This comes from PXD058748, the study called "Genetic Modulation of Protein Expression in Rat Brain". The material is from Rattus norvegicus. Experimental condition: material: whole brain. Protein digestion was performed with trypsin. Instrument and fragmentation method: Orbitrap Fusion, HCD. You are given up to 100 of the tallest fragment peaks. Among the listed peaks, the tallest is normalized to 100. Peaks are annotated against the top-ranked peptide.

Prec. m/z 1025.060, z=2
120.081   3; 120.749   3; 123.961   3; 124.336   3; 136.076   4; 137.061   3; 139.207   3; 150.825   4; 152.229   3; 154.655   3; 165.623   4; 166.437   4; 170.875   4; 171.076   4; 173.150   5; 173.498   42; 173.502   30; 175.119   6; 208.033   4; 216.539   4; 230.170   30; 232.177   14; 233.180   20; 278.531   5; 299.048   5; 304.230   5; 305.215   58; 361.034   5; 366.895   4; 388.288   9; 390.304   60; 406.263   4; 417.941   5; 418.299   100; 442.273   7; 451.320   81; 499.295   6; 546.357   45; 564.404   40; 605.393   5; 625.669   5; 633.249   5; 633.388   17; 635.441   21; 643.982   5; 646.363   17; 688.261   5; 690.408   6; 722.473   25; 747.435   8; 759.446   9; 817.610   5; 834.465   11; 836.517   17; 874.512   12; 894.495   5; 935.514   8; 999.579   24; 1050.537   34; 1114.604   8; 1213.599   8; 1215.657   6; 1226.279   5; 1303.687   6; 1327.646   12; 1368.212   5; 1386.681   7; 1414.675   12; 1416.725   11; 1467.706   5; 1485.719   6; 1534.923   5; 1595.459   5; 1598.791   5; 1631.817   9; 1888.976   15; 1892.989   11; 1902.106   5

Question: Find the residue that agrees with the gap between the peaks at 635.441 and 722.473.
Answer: Gap of 87.032 observed, consistent with residue mass 87.032 for serine (S).

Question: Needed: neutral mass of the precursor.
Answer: Take the m/z, subtract 1.00728, multiply what remains by 2, and you get 2048.105 Da.

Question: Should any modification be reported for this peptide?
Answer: Yes, specifically a TMTpro tag on the N-terminus and a TMTpro tag on K14.

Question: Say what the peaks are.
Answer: {"451.32": "y1", "564.40": "y2", "635.44": "y3", "722.47": "y4", "836.52": "y5", "999.58": "y6", "1114.60": "y7", "1215.66": "y8", "1416.73": "y11", "1631.82": "y13", "418.30": "b1", "546.36": "b2", "633.39": "b3", "690.41": "b4", "747.44": "b5", "834.47": "b6", "935.51": "b7", "1050.54": "b8", "1213.60": "b9", "1327.65": "b10", "1414.68": "b11", "1485.72": "b12", "1598.79": "b13", "1467.71": "b12-H2O", "390.30": "a1", "605.39": "a3", "1386.68": "a11", "136.08": "imm(Y)", "305.22": "tag ion"}

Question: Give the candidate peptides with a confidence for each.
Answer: [TMTpro]-IQSGGSTDYNSALK[TMTpro] (99%)

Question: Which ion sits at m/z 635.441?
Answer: The signal at m/z 635.441 is annotated y3: the last 3 residues (ALK), charge 1+.

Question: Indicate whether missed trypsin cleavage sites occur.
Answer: The peptide contains none.

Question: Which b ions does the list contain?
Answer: b1, b2, b3, b4, b5, b6, b7, b8, b9, b10, b11, b12 and b13.